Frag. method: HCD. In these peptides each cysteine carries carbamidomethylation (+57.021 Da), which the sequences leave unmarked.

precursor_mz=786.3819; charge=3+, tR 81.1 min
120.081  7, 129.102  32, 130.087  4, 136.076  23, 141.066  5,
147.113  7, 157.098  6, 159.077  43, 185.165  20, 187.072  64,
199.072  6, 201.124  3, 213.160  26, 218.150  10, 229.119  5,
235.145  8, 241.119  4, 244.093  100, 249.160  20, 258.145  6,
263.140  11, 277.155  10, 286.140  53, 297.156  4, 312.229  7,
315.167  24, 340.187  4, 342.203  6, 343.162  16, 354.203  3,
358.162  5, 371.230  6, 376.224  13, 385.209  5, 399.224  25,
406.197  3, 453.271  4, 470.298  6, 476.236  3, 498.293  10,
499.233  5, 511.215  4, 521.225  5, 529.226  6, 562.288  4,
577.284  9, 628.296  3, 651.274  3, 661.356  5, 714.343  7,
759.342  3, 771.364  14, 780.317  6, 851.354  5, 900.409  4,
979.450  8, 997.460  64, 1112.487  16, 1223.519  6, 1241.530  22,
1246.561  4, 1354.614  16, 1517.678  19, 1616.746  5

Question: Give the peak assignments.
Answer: 147.113: y1, 218.150: y2, 476.236: y4, 577.284: y5, 714.343: y6, 771.364: y7, 900.409: y8, 997.460: y9, 499.233: y9²⁺, 1112.487: y10, 1241.530: y11, 1354.614: y12, 1517.678: y13, 759.342: y13²⁺, 1616.746: y14, 187.072: b2, 244.093: b3, 343.162: b4, 529.226: b6, 628.296: b7, 129.102: y1-H2O, 130.087: y1-NH3, 201.124: y2-NH3, 979.450: y9-H2O, 1223.519: y11-H2O, 511.215: b6-H2O, 159.077: a2, 315.167: a4, 157.098: internal-GV, 185.165: internal-VL-CO, 213.160: internal-VL, 229.119: internal-EV, 235.145: internal-VY-CO, 249.160: internal-YI-CO, 263.140: internal-VY, 277.155: internal-YI, 286.140: internal-VGE, 312.229: internal-VLV, 342.203: internal-EVL, 358.162: internal-IED, 376.224: internal-LVY, 385.209: internal-VGEV, 399.224: internal-GEVL, 406.197: internal-YIE, 521.225: internal-YIED, 651.274: internal-PEGHTE, 136.076: imm. Y

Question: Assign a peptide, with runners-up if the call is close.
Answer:
1. DAGVGEVLVYIEDPEGHTEEAK: 99%

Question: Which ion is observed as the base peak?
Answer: What appears at m/z 244.093 is b3, namely the first 3 residues (DAG), charge 1+.